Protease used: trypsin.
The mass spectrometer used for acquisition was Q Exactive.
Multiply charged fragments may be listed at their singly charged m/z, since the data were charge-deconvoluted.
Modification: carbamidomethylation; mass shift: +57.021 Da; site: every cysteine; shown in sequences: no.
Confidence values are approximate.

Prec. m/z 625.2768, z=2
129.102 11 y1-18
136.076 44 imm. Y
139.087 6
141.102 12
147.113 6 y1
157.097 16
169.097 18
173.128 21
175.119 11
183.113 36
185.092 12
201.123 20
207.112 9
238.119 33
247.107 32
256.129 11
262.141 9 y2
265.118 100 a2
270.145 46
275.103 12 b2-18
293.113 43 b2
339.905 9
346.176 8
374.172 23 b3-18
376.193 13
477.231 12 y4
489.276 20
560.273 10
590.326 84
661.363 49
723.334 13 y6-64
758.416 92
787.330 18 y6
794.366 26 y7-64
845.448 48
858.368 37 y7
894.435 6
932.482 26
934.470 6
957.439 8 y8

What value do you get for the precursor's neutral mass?
Applying (m/z − 1.00728) × 2 yields 1248.539 Da.

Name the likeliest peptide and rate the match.
EYVAYM[Oxidation]NTDK
Match probability: 0.99

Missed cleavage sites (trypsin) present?
The peptide contains none.

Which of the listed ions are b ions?
b2.

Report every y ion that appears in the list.
y1, y2, y4, y6, y7 and y8.